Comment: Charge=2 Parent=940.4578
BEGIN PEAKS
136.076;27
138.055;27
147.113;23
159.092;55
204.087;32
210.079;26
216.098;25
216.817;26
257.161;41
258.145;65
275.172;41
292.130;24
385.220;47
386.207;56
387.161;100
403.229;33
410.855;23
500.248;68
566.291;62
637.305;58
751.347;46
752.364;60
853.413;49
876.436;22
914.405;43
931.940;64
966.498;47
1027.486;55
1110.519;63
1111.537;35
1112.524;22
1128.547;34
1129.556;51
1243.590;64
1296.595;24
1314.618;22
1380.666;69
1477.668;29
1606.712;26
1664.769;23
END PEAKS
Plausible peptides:
1) [+57.0215]-ASGNIHNYLTWYQQK 90%
Calculated monoisotopic mass: 1878.9013 Da
Error: -0.1 ppm
Intensity explained: 89%
Backbone bonds with an ion: 13 of 14
From protein: LC protein (LC, A0A0C6EL31)
Protein's organism: Mus musculus
Neutral mass: 1878.901 Da
Residues the ladder does not order: G3-N4
Fragment ions:
BEGIN PEAKS
136.076;27 (immonium Y)
138.055;27 (n/a)
147.113;23 (y1)
159.092;55 (immonium W)
204.087;32 (n/a)
210.079;26 (n/a)
216.098;25 (b2)
216.817;26 (n/a)
257.161;41 (y2-H2O)
258.145;65 (y2-NH3)
275.172;41 (y2)
292.130;24 (int(YQ))
385.220;47 (y3-H2O)
386.207;56 (y3-NH3)
387.161;100 (b4)
403.229;33 (y3)
410.855;23 (n/a)
500.248;68 (b5)
566.291;62 (y4)
637.305;58 (b6)
751.347;46 (b7)
752.364;60 (y5)
853.413;49 (y6)
876.436;22 (y14^2)
914.405;43 (b8)
931.940;64 (prec-NH3^2)
966.498;47 (y7)
1027.486;55 (b9)
1110.519;63 (b10-H2O)
1111.537;35 (b10-NH3)
1112.524;22 (y8-NH3)
1128.547;34 (b10)
1129.556;51 (y8)
1243.590;64 (y9)
1296.595;24 (b11-H2O)
1314.618;22 (b11)
1380.666;69 (y10)
1477.668;29 (b12)
1606.712;26 (n/a)
1664.769;23 (n/a)
END PEAKS

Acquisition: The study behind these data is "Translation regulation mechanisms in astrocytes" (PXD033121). organism=Mus musculus. The digestion used trypsin. The measurements used Q Exactive HF as the mass spectrometer and HCD for fragmentation.